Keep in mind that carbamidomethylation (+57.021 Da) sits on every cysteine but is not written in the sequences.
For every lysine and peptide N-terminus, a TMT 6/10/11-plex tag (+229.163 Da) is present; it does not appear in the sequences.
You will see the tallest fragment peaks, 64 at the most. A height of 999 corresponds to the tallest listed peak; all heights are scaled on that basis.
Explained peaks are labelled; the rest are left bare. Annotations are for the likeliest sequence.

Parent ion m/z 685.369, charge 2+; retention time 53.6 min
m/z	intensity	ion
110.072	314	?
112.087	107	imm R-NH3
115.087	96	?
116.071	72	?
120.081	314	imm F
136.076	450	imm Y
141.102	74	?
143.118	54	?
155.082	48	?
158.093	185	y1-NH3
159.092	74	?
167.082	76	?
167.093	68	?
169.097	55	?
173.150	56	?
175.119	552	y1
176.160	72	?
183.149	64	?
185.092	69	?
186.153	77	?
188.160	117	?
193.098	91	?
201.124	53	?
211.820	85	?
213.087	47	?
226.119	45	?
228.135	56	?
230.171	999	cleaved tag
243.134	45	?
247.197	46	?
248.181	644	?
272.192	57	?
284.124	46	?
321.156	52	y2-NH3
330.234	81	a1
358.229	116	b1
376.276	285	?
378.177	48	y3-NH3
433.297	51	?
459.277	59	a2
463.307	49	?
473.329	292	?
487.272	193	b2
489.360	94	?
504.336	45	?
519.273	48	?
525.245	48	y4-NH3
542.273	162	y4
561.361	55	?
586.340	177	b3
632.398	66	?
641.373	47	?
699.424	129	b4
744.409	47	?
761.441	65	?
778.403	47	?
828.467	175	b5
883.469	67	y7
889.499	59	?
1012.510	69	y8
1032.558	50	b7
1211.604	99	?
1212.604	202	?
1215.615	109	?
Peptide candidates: {"QEVLEFGYR": "high, 99%"}
Chemical formula: C60[13C]4H97N14[15N]O18
Matched intensity: 49%
Protein: Uncharacterized protein (Synpcc7942_1364, Q31NH5)
Protein's organism: Synechococcus elongatus
Observed mass: 1368.723 Da

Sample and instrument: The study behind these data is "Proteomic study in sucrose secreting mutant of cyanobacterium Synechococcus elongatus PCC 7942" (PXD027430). Organism of origin: Synechococcus elongatus PCC 7942 = FACHB-805. The sample: strain: PCC 7942. The proteins had been digested by trypsin. Spectra were acquired on Q Exactive HF.